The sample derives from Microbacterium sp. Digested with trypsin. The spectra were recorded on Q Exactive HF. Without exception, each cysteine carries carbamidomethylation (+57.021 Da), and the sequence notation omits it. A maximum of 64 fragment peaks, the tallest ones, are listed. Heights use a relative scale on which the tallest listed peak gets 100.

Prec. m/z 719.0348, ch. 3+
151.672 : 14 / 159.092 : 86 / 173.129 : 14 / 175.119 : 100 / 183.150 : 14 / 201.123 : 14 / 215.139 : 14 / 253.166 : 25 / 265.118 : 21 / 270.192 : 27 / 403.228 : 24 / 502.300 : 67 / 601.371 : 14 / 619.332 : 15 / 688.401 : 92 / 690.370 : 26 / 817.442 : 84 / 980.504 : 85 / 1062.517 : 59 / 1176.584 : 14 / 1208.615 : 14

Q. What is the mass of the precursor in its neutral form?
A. Taking the proton mass 1.00728 off the m/z and then multiplying by 3 gives 2154.083 Da.

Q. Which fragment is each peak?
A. 175.119 = y1 +R; 403.228 = y3 +LD; 502.300 = y4 +V; 601.371 = y5 +V; 688.401 = y6 +S; 817.442 = y7 +E; 980.504 = y8 +Y; 1208.615 = y10 +DL; 270.192 = b2 +LR; 619.332 = b5 +PHD; 690.370 = b6 +A; 1062.517 = b9 +WAD; 253.166 = b2-NH3; 159.092 = imm(W)

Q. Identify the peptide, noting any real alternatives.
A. LRPHDAWADLYESVVLDR
Est. probability: 99%
Alternatives: none in contention

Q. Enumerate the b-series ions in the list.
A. b2, b5, b6 and b9.